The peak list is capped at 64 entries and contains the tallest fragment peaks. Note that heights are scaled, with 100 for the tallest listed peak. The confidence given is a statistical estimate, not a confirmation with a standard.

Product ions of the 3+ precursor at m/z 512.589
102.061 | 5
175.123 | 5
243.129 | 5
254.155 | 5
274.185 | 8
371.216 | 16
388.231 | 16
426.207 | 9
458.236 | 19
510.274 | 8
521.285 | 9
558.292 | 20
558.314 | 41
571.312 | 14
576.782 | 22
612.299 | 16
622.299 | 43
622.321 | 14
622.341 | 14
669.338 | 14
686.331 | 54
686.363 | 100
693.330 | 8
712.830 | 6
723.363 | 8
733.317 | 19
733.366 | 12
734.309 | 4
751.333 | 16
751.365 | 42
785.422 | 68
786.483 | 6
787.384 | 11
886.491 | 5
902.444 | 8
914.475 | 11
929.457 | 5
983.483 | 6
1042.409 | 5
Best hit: RVDSLDVESM(ox)NVR
Estimated confidence: very high, 99%
Alternative assignments: none
Formula: C61H106N20O24S | Cleavages seen: 9 of 12 | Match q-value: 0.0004 | Protein match: Potassium transporter (HAK23_0, A0A8J8XJZ8) | Residues: 79-91 | Taxon: Zea mays | Measured neutral mass: 1534.745 Da | Order not fixed by the main ion series: R1-D3, S9-M10
Annotation: 175.123 -> y1; 274.185 -> y2; 371.216 -> b3; 388.231 -> y3; 458.236 -> b4; 558.292 -> y5-64; 571.312 -> b5; 622.299 -> y5; 669.338 -> b6-17; 686.331 -> b6; 733.317 -> y6-18; 734.309 -> y6-17; 751.333 -> y6; 785.422 -> b7; 914.475 -> b8; 983.483 -> b9-18

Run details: Organisms in this study: Arabidopsis thaliana and Zea mays. The study compares the proteomes of ER and Golgi membranes isolated by flotation centrifugation from etiolated maize coleoptiles and young Arabidopsis leaves, focusing on cell wall synthesis enzymes. Maize Golgi membranes were further separated by free-flow electrophoresis into fractions to examine how the proteins are distributed across them. Enzymatic digestion was performed using trypsin. The peptides were measured on TripleTOF 5600.